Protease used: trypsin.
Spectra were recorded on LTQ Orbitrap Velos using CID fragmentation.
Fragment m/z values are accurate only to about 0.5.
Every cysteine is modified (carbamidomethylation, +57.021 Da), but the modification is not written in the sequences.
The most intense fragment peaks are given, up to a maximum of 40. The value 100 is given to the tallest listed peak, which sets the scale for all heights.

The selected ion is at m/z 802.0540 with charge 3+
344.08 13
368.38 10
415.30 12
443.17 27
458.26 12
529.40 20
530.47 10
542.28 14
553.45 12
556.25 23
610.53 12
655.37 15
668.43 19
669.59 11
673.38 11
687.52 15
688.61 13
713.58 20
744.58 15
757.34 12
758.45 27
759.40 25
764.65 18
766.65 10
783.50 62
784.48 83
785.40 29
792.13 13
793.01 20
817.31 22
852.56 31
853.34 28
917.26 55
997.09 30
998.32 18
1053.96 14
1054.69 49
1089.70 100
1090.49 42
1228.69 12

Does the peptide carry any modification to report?
Negative.

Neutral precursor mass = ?
2403.140 Da, calculated as (m/z − 1.00728) × 3.

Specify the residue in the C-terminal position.
Arginine, i.e. R.

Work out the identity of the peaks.
655.37 = y5 | 458.26 = y7++ | 817.31 = y14++ | 852.56 = y15++ | 917.26 = y16++ | 997.09 = y17++ | 1053.96 = y18++ | 1089.70 = y19++ | 764.65 = y20+++ | 673.38 = a6

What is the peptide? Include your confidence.
LLANCEADAACTQAYPNLRPR
Match confidence: 99%
Competing matches: n/a

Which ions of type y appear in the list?
y5, y7, y14, y15, y16, y17, y18, y19 and y20.

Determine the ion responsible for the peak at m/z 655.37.
Peak m/z 655.37 -> y5: the last 5 residues (NLRPR), charge 1+.

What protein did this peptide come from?
Hydrolase, alpha/beta fold family (MXAN_6828, Q1CXC8), residues 256 to 276.